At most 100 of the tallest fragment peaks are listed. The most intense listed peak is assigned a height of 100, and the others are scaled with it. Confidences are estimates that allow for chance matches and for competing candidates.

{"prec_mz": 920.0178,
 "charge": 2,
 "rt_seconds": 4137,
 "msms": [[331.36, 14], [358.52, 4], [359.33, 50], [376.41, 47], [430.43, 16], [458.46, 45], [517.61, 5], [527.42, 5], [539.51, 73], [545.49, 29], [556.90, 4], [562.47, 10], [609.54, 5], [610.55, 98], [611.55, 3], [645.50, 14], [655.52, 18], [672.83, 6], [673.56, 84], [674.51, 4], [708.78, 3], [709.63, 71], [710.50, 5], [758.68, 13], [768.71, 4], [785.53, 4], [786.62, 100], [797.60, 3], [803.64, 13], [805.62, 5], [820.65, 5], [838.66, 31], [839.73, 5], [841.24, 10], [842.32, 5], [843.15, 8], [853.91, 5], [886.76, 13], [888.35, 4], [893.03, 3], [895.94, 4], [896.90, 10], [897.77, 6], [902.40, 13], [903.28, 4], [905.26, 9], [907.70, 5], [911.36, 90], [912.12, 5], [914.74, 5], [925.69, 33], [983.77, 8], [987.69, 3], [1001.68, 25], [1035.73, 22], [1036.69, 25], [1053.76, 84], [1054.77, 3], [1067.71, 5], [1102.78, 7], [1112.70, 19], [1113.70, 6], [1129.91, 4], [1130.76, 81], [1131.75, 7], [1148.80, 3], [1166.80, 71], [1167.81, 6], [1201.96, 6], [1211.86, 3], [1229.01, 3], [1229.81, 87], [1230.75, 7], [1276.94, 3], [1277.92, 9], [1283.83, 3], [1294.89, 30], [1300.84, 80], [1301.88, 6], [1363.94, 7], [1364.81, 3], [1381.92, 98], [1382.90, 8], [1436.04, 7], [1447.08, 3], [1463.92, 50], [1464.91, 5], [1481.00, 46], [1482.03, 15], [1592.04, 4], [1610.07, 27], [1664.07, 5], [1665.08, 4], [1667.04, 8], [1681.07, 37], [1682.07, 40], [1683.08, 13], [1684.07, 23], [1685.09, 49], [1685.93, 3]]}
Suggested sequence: (tmt)-EVSQLQSEVAYK(tmt)
ID confidence: confident, 99%
Molecular formula: C76[13C]8H137N17[15N]2O26
Bonds covered: 11 of 11
From protein: Nebulette (Nebl, Q0II04)
Position in protein: 116-127
Observed mass: 1838.021 Da
Fragment assignments:
331.36,a1
358.52,y1-H2O
359.33,b1
376.41,y1
430.43,a2
458.46,b2
517.61,a3
539.51,y2
545.49,b3
610.55,y3
611.55,y3 M+1
645.50,a4
655.52,b4-H2O
673.56,b4
674.51,b4 M+1
709.63,y4
710.50,y4 M+1
758.68,a5
768.71,b5-H2O
786.62,b5
820.65,y5-H2O
838.66,y5
839.73,y5 M+1
907.70,y6-H2O
911.36,parent-H2O 2+
914.74,b6
925.69,y6
983.77,b7-H2O
1001.68,b7
1035.73,y7-H2O
1036.69,y7-NH3
1053.76,y7
1054.77,y7 M+1
1102.78,a8
1112.70,b8-H2O
1130.76,b8
1131.75,b8 M+1
1148.80,y8-H2O
1166.80,y8
1167.81,y8 M+1
1211.86,b9-H2O
1229.81,b9
1230.75,b9 M+1
1276.94,y9-H2O
1277.92,y9-NH3
1283.83,b10-NH3
1294.89,y9
1300.84,b10
1301.88,b10 M+1
1363.94,y10-H2O
1381.92,y10
1382.90,y10 M+1
1463.92,b11
1464.91,b11 M+1
1481.00,y11
1482.03,y11 M+1

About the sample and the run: The sample material stems from Mus musculus. Conditions of this sample: strain: Diversity Outbred; material: heart; mixed in run: 10 mice of ages 6, 12 and 18 months, both sexes. Protease for the digest: trypsin. Instrument and fragmentation method: Orbitrap Fusion, CID. Fragment masses are of low resolution, good to about 0.5 m/z.